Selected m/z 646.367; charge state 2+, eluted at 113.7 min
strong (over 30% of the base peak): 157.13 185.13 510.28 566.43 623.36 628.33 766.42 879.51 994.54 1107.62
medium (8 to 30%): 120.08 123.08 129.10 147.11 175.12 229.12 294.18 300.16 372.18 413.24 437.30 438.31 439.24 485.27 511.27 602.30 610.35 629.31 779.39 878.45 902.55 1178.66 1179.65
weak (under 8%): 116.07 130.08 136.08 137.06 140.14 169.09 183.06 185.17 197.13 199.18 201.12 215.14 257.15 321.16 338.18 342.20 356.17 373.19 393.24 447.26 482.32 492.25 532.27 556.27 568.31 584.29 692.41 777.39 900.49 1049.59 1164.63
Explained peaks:
ion	m/z
y8	994.54
y6	766.42
y7	879.51
y5	623.36
y9	1107.62
b2	185.13
y4	510.28
a2	157.13
y10	1178.66
int ALD	300.16
b4	413.24
y3	439.24
int LD	229.12
y1	175.12
int LDIE(me)	485.27
int DIE(me)	372.18
int IE(me)	257.15
int LD-CO	201.12
immonium Y	136.08
y2-NH3	321.16
y2	338.18
y4-H2O	492.25
Best hit: LALDIE(me)IATYR 0.45; alternatively LALDLE(me)IATYR 0.45
Mass alone cannot separate the I and L versions.
Neutral mass: 1290.719 Da

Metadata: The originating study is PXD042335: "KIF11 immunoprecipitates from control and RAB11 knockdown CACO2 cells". Source species: Homo sapiens. Sample details: strain: Caco2; material: cell lysate immunoprecipitate. Peptides were produced with trypsin as the protease. Note that the data were acquired on Q Exactive HF with HCD fragmentation.